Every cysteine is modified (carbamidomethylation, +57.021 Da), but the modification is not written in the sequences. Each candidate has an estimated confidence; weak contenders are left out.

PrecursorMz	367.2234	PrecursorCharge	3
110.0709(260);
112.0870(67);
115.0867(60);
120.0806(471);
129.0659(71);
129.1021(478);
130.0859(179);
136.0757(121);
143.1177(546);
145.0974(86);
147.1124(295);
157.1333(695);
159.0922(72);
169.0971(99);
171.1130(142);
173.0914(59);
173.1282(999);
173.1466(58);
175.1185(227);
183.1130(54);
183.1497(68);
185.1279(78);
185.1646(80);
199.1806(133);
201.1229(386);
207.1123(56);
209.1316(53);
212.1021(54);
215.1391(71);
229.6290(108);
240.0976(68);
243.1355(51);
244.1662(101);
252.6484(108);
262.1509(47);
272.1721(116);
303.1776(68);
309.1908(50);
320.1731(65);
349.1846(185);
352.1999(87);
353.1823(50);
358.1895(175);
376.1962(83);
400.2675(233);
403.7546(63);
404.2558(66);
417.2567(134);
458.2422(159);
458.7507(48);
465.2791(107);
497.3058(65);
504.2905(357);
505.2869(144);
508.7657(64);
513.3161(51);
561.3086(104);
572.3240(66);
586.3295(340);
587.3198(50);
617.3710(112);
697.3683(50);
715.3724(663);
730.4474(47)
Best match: QQLLISGGRK
Est. probability: 99%
Other contenders: -
Molecular formula: C47H86N16O14
Theoretical neutral mass: 1098.6509 Da
Precursor error: -2.3 ppm
Matched peaks: Imm-R-NH3 at 112.0870, y1-H2O at 129.1021, y1-NH3 at 130.0859, y1 at 147.1124, y4++ at 209.1316, b2-NH3 at 240.0976, y5++ at 252.6484, y6++ at 309.1908, b3-H2O at 352.1999, b3-NH3 at 353.1823, y4 at 417.2567, b4-H2O at 465.2791, y5 at 504.2905, y6 at 617.3710, y7 at 730.4474

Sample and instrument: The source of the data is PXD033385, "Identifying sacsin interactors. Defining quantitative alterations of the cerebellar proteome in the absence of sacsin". The study's record names Homo sapiens and Mus musculus. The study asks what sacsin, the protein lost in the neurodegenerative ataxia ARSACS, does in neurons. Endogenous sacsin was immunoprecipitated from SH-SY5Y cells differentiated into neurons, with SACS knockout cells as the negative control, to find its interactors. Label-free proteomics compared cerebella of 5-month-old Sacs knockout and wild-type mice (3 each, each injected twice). The proteins were cleaved with trypsin. Fragmented using HCD.